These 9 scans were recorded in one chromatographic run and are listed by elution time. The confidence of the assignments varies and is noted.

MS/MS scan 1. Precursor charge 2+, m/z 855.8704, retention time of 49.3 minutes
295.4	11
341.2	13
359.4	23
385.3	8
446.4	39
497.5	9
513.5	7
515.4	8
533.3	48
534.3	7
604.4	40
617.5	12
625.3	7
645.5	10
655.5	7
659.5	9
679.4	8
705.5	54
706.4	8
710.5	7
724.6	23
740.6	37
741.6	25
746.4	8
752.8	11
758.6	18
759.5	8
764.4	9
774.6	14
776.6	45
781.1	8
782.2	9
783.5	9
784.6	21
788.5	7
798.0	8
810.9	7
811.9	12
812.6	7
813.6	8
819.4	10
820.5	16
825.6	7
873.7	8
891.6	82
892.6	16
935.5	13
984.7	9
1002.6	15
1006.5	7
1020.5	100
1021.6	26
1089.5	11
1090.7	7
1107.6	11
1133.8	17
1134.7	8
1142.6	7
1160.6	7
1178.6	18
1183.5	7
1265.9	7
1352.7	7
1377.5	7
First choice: FDAS(fo)ELEDATASSPSR
Confidence: leaning
Could also be: (fo)-FDASELEDATASSPSR (doubtful)
Same sequence; the site is what is uncertain.
Identified fragments, assuming the first: 359.4 = y3, 446.4 = y4, 533.3 = y5, 604.4 = y6, 705.5 = y7, 776.6 = y8, 891.6 = y9, 1020.5 = y10, 1133.8 = y11, 820.5 = b7, 935.5 = b8, 1006.5 = b9, 1107.6 = b10, 1178.6 = b11, 1265.9 = b12, 1352.7 = b13, 515.4 = y5-H2O, 758.6 = y8-H2O, 873.7 = y9-H2O, 1002.6 = y10-H2O, 1089.5 = b10-H2O, 1160.6 = b11-H2O, 534.3 = y5 isotope, 706.4 = y7 isotope, 892.6 = y9 isotope, 1021.6 = y10 isotope, 1090.7 = b10-H2O isotope, 1134.7 = y11 isotope

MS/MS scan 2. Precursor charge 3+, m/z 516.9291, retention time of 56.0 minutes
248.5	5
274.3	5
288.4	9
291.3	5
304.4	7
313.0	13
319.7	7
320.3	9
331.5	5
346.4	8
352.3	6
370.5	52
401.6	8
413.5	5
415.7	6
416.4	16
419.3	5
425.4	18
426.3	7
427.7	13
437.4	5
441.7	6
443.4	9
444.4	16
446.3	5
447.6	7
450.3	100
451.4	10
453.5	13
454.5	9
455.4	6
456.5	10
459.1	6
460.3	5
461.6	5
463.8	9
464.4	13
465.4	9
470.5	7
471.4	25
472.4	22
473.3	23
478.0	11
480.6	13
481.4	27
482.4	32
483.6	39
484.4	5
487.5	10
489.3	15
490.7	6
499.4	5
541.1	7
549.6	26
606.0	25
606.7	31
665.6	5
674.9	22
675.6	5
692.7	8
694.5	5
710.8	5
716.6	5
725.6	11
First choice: VTHLN(deam)EDDKAHLR
Confidence: fairly confident
Could also be: none in contention
Elemental formula: C65H105N21O23 | Mass error: -2.4 ppm | Share of listed intensity explained: 34%
Identified fragments: 288.4 = y2, 425.4 = y3, 370.5 = y6++, 427.7 = y7++, 549.6 = y9++, 606.7 = y10++, 674.9 = y11++, 450.3 = y11+++, 725.6 = y12++, 426.3 = y3 isotope

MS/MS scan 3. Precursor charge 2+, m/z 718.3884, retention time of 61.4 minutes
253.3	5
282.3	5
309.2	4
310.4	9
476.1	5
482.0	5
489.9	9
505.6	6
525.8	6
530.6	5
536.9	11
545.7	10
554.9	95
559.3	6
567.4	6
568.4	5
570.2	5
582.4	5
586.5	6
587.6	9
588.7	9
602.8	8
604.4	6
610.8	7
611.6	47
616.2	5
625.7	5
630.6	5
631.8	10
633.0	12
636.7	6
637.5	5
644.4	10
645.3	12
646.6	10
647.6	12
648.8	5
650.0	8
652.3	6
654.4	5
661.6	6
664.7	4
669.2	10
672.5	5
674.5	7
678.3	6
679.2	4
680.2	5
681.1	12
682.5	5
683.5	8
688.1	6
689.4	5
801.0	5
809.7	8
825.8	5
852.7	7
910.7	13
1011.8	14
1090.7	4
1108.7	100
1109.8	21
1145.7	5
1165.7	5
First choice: LTIPTTSLTEMTK
Confidence: confident
Could also be: none in contention
Elemental formula: C62H110N14O22S | Mass error: -1.2 ppm | Share of listed intensity explained: 46%
Identified fragments: 809.7 = y7, 1011.8 = y9, 1108.7 = y10, 554.9 = y10++, 611.6 = y11++, 1090.7 = y10-H2O, 310.4 = b3-H2O, 910.7 = y8 or b9-H2O, 1109.8 = y10 isotope

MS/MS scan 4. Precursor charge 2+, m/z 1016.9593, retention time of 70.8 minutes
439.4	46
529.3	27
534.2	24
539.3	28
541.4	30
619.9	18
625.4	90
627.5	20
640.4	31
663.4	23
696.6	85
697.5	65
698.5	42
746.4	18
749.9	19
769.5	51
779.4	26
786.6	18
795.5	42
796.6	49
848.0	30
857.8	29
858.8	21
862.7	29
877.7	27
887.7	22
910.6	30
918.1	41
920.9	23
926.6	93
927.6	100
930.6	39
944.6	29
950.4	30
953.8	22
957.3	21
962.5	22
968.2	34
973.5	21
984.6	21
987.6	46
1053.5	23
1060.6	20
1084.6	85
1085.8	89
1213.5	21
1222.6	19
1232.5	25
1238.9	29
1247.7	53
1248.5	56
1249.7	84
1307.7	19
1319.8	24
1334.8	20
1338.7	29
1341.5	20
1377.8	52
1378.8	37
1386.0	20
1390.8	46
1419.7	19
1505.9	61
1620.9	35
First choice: ANN(deam)LDQEYSAMVASVYEK
Confidence: doubtful
Could also be: AN(deam)NLDQEYSAMVASVYEK (doubtful); ANNLDQ(deam)EYSAMVASVYEK (doubtful)
Same sequence; the site is what is uncertain.
Identified fragments, assuming the first: 439.4 = y3, 625.4 = y5, 696.6 = y6, 795.5 = y7, 926.6 = y8, 1084.6 = y10, 1247.7 = y11, 529.3 = b5, 640.4 = b6-NH3, 769.5 = b7-NH3

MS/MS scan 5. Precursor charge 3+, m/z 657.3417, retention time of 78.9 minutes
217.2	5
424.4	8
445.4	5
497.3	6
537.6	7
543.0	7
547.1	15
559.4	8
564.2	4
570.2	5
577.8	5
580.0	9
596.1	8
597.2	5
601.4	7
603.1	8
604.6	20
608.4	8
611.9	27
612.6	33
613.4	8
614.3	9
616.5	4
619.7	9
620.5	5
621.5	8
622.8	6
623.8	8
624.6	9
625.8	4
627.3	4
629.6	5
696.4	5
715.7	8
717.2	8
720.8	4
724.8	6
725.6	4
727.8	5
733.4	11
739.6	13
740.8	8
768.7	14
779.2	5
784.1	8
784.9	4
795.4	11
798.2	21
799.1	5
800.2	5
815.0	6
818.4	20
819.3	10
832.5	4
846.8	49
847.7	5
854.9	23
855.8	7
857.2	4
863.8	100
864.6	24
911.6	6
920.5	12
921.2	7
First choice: no peptide assigned

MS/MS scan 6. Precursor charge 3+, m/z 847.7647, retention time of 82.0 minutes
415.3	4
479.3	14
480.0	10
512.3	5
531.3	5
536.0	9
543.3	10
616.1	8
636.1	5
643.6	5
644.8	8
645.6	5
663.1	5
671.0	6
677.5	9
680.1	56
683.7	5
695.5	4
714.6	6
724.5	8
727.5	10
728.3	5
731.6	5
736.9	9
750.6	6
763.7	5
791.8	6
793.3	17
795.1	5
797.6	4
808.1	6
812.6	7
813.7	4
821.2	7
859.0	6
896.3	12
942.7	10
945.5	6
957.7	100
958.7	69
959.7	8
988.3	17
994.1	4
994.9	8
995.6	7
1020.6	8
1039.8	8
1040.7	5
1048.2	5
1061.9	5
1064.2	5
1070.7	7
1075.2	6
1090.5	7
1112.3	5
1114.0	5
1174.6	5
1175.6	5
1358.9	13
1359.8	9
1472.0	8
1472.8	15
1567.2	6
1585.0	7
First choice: SLDVDLGDTEELALIPEVDAAVEK
Confidence: fairly confident
Could also be: none in contention
Elemental formula: C110H181N25O43 | Mass error: -0.9 ppm | Share of listed intensity explained: 57%
Identified fragments: 731.6 = y7, 957.7 = y9, 479.3 = y9++, 1070.7 = y10, 536.0 = y10++, 1064.2 = y20++, 1114.0 = y21++, 415.3 = b4, 643.6 = b6, 1174.6 = b11, 1358.9 = b13, 680.1 = b13++, 1472.0 = b14, 1585.0 = b15, 793.3 = b15++, 714.6 = y7-NH3, 797.6 = b8-H2O, 671.0 = b13-H2O++, 727.5 = b14-H2O++, 1039.8 = b20-H2O++, 1075.2 = b21-H2O++, 958.7 = y9 isotope, 1359.8 = b13 isotope

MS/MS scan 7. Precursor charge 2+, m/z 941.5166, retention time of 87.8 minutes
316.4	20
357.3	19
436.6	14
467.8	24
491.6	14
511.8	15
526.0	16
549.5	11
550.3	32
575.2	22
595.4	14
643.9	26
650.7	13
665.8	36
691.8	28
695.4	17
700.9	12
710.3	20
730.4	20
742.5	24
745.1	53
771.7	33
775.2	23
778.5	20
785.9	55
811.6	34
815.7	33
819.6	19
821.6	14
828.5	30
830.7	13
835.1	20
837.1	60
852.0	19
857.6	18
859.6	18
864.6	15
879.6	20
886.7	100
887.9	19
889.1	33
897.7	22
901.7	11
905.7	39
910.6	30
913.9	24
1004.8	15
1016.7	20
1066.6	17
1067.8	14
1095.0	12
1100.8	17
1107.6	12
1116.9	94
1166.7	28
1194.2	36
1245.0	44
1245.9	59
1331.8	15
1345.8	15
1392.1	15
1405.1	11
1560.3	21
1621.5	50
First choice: PLLENAKDDAVLESVIR
Confidence: doubtful
Could also be: none in contention
Identified fragments: 815.7 = y7, 886.7 = y8, 1116.9 = y10, 1245.0 = y11, 1166.7 = b11, 549.5 = b5-H2O, 864.6 = b8-NH3, 887.9 = y8 isotope

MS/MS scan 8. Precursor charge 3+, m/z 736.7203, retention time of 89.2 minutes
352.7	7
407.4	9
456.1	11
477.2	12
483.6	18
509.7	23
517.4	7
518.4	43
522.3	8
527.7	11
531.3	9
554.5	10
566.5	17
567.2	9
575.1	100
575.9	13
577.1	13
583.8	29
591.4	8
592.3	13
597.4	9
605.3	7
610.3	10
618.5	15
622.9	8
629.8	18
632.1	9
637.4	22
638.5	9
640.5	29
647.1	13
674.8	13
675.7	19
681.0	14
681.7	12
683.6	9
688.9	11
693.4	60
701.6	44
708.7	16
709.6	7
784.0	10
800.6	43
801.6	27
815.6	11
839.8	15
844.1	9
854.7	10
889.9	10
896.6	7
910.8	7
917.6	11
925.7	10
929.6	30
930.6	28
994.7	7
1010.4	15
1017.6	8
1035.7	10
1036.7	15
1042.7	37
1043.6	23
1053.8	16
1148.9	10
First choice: QLLQQDIITLLEYDDLM(ox)K
Confidence: confident
Could also be: none in contention
Elemental formula: C98H162N22O33S | Mass error: -0.2 ppm | Share of listed intensity explained: 42%
Identified fragments: 407.4 = y3, 637.4 = y5, 800.6 = y6, 929.6 = y7, 1042.7 = y8, 483.6 = b4, 839.8 = b7, 1053.8 = b9, 527.7 = b9++, 640.5 = b11++, 844.1 = b14++, 1035.7 = b9-H2O, 518.4 = b9-H2O++, 1148.9 = b10-H2O, 575.1 = b10-H2O++, 638.5 = y5 isotope, 801.6 = y6 isotope, 1043.6 = y8 isotope

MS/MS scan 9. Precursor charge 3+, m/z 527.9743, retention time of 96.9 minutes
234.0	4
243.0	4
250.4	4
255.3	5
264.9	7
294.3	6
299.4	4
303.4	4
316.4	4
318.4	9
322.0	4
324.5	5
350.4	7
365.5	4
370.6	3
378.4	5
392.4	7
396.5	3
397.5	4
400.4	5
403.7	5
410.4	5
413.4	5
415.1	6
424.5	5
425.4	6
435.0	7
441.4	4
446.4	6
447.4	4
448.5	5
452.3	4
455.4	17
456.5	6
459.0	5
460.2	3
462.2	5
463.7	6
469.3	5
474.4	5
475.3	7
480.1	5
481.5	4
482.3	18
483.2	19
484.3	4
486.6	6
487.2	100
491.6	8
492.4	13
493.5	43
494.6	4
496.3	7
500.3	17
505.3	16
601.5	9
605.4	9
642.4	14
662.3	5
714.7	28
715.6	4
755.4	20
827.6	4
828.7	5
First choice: PSDDVQILLDLIIK
Confidence: fairly confident
Could also be: none in contention
Elemental formula: C72H124N16O23 | Mass error: -0.9 ppm | Share of listed intensity explained: 19%
Identified fragments: 486.6 = y4, 601.5 = y5, 714.7 = y6, 827.6 = y7, 642.4 = b6, 755.4 = b7, 605.4 = b11++, 482.3 = b9-H2O++, 715.6 = y6 isotope

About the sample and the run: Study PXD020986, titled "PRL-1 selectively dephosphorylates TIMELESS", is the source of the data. Source species: Drosophila melanogaster. S2 cells transfected with kinases, tagged TIM/PER and PRL-1 or PRL-1 dsRNA; copper induction, MG132 and cycloheximide; immunoprecipitation, SDS-PAGE band excision, in-gel digestion; LTQ Orbitrap Elite phosphosite identification (Proteome Discoverer msf results). Recorded for this sample: strain: S2; material: cells, immunoprecipitated gel band. The protein sample was treated with trypsin for digestion. Spectra from LTQ Orbitrap Elite, fragmentation method CID. Fragment masses are of low resolution, good to about 0.5 m/z.